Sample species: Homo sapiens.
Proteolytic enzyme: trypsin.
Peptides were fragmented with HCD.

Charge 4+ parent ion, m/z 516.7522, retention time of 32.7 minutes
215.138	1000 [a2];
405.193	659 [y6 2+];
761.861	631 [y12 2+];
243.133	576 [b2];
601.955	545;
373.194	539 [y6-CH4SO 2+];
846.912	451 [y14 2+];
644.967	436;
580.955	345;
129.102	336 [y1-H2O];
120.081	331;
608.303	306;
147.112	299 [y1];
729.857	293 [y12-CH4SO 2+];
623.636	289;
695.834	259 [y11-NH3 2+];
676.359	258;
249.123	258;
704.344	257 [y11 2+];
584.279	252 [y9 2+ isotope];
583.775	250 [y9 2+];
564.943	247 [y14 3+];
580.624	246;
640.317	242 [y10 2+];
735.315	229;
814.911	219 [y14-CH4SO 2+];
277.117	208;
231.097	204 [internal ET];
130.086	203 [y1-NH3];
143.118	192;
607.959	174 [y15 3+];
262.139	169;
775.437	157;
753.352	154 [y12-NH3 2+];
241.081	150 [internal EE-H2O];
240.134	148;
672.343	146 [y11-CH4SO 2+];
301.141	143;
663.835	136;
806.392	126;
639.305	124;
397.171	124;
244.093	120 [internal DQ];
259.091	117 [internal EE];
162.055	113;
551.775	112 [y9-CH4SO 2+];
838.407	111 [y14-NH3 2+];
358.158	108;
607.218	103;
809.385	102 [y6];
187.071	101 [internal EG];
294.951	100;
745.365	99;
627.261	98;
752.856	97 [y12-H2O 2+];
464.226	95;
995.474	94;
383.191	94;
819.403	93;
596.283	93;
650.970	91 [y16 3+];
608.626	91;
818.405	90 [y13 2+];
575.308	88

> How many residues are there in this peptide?
Number of residues: 17.

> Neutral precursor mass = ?
By the relation M = (m/z − 1.00728) × 4, M is 2062.980 Da.

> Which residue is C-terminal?
Lysine, symbol K.

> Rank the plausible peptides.
IEEGLDQINKDM[Oxidation]RETEK (confident)

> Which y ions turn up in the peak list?
y1, y6, y9, y10, y11, y12, y13, y14, y15 and y16.